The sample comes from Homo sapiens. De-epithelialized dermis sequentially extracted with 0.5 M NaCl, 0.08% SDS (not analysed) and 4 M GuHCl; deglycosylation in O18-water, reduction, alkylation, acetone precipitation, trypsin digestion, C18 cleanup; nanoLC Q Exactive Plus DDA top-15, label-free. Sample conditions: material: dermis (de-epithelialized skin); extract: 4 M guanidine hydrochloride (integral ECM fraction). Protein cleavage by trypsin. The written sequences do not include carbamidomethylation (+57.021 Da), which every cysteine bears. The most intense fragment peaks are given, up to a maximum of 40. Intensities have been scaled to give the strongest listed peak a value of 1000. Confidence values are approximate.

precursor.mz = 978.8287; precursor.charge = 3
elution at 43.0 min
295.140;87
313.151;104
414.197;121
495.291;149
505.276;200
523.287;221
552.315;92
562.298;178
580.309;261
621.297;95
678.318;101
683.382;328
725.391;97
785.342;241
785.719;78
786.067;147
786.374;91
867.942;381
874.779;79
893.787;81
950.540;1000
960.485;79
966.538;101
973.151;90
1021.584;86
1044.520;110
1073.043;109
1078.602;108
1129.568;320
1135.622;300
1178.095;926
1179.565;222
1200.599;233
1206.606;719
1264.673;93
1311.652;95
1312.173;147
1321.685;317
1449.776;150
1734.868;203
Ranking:
#1 GPTGPIGPP[Oxidation]GPAGQP[Oxidation]GDKGEGGAPGLP[Oxidation]GIAGPR (confidence 0.70)
Observed mass: 2933.464 Da
Ions assigned:
295.140;87 "b4-H2O+"
313.151;104 "b4+"
414.197;121 "internal P[Oxidation]GDK"
495.291;149 "a6+"
505.276;200 "b6-H2O+"
523.287;221 "b6+"
552.315;92 "a7+"
562.298;178 "b7-H2O+"
580.309;261 "b7+"
621.297;95 "?"
678.318;101 "?"
683.382;328 "y7+"
725.391;97 "y16++"
785.342;241 "?"
785.719;78 "?"
786.067;147 "?"
786.374;91 "?"
867.942;381 "y19++"
874.779;79 "?"
893.787;81 "y30+++"
950.540;1000 "y10+"
960.485;79 "y21++"
966.538;101 "?"
973.151;90 "precursor-NH3+++"
1021.584;86 "y11+"
1044.520;110 "y23++"
1073.043;109 "y24++"
1078.602;108 "y12+"
1129.568;320 "y25++"
1135.622;300 "y13+"
1178.095;926 "y26++"
1179.565;222 "?"
1200.599;233 "b14+"
1206.606;719 "y27++"
1264.673;93 "y14+"
1311.652;95 "y29++"
1312.173;147 "?"
1321.685;317 "y15+"
1449.776;150 "y16+"
1734.868;203 "y19+"